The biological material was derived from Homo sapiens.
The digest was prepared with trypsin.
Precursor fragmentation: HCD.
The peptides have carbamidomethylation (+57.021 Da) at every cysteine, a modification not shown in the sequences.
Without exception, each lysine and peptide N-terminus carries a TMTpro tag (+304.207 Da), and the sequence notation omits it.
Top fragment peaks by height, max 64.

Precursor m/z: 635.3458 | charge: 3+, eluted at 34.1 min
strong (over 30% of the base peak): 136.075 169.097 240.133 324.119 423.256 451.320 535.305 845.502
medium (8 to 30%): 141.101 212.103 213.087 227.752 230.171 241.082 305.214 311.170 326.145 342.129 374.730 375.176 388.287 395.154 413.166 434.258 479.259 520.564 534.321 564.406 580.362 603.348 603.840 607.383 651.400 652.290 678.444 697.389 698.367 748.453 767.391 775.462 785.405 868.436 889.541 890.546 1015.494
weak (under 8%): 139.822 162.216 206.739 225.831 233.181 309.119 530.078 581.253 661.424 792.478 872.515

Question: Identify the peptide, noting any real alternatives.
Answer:
1. Q(deam)TYSTEPNNLK	very high

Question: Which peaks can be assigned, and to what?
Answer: 451.320 -> y1 | 136.075 -> Imm-Y | 535.305 -> b2 | 564.406 -> y2 | 785.405 -> b4 | 326.145 -> internal PNN | 1015.494 -> b6 | 678.444 -> y3 | 698.367 -> b3 | 305.214 -> tag ion | 868.436 -> b5-H2O | 767.391 -> b4-H2O | 434.258 -> b1 | 775.462 -> y4-NH3 | 603.840 -> y8^2 | 890.546 -> y5+i | 889.541 -> y5 | 661.424 -> y3-NH3 | 792.478 -> y4 | 872.515 -> y5-NH3

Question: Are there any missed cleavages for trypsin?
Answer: Count: 0.

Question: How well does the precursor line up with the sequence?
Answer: The theoretical m/z is 635.3467, which gives an error of -1.5 ppm.

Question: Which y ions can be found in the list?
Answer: y1, y2, y3, y4, y5 and y8.